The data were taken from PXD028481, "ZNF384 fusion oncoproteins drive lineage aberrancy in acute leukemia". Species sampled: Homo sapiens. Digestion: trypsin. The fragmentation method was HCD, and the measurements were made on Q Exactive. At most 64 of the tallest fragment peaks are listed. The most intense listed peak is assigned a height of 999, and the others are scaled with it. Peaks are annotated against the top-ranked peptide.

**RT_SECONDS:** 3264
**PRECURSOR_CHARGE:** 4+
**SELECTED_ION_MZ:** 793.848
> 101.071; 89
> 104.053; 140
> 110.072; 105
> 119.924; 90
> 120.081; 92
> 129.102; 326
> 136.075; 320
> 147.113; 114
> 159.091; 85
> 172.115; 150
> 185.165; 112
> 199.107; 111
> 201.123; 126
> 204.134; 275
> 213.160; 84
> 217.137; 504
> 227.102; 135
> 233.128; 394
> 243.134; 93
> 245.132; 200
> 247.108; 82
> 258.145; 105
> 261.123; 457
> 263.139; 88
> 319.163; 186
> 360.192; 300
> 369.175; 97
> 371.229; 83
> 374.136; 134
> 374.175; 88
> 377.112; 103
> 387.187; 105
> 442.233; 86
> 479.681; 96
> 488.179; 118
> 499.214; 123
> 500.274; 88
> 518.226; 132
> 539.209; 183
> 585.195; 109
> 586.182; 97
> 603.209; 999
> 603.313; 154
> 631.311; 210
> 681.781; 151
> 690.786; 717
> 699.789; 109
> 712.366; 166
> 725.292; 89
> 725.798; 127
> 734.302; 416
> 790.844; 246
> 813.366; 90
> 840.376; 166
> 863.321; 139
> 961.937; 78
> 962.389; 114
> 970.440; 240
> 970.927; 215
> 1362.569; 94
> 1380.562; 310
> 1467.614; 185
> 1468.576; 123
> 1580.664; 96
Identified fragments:
- 147.113: y1
- 204.134: y2
- 319.163: y3
- 712.366: y6
- 1380.562: y12
- 690.786: y12++
- 1467.614: y13
- 734.302: y13++
- 1580.664: y14
- 790.844: y14++
- 840.376: y15++
- 970.440: y17++
- 245.132: b2
- 374.175: b3
- 518.226: b5
- 631.311: b6
- 129.102: y1-H2O
- 1362.569: y12-H2O
- 681.781: y12-H2O++
- 725.292: y13-H2O++
- 725.798: y13-NH3++
- 217.137: a2
- 603.313: a6
- 185.165: internal VL-CO
- 199.107: internal PE-CO
- 201.123: internal LS
- 213.160: internal VL
- 227.102: internal PE
- 233.128: internal PY-CO
- 243.134: internal LE
- 258.145: internal SGL
- 261.123: internal PY
- 263.139: internal YV
- 360.192: internal PYV
- 374.136: internal PEM(ox)
- 377.112: internal M(ox)ND
- 387.187: internal LESG
- 488.179: internal PEM(ox)N
- 603.209: internal PEM(ox)ND
- 101.071: imm(Q)
- 104.053: imm(M)
- 110.072: imm(H)
- 136.075: imm(Y)
Sequence: MLESGLPEM(ox)NDPYVLSPED(-h2o)DDDHQKDGK
Confidence: very low
Alternatives: MLESGLPEM(ox)NDPYVLSPEDDD(-h2o)DHQKDGK (very low); MLESGLPEM(ox)NDPYVLSPEDDDD(-h2o)HQKDGK (very low); MLESGLPEM(ox)NDPYVLSPEDD(-h2o)DDHQKDGK (very low)